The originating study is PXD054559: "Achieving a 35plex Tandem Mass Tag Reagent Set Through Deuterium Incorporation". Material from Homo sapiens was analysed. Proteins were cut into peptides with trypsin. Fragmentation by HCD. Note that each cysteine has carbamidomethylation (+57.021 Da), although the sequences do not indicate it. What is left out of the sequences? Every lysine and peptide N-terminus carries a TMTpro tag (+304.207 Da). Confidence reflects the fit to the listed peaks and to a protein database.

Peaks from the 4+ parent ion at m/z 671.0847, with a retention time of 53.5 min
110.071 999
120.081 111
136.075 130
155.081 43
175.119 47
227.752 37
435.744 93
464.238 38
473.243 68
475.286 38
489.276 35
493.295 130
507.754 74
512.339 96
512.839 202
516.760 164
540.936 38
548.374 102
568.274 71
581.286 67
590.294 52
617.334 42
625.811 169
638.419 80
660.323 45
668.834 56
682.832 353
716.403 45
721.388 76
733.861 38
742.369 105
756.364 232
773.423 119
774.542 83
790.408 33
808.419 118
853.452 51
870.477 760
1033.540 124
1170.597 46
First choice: TSPMSHSFANFHYPGVQNLSR
Posterior probability: 0.99
Modified residues: only the fixed ones | Formula: C113[13C]7H178N32[15N]2O34S | Intensity explained: 82% | Source protein: WD repeat-containing protein 47 (WDR47, O94967) | Location: 338-358 | Organism: Homo sapiens | Order taken from the database: T1-S2, P3-M4, N18-S20
Ion assignments:
| m/z | ion |
|---|---|
| 175.119 | y1 |
| 489.276 | y4 |
| 617.334 | y5 |
| 716.403 | y6 |
| 773.423 | y7 |
| 870.477 | y8 |
| 435.744 | y8^2 |
| 1033.540 | y9 |
| 1170.597 | y10 |
| 493.295 | b2 |
| 721.388 | b4 |
| 808.419 | b5 |
| 473.243 | b6^2 |
| 516.760 | b7^2 |
| 590.294 | b8^2 |
| 625.811 | b9^2 |
| 682.832 | b10^2 |
| 756.364 | b11^2 |
| 853.452 | y8-NH3 |
| 475.286 | b2-H2O |
| 790.408 | b5-H2O |
| 464.238 | b6-H2O^2 |
| 507.754 | b7-H2O^2 |
| 581.286 | b8-H2O^2 |
| 155.081 | PG internal |
| 110.071 | immonium H |
| 120.081 | immonium F |
| 136.075 | immonium Y |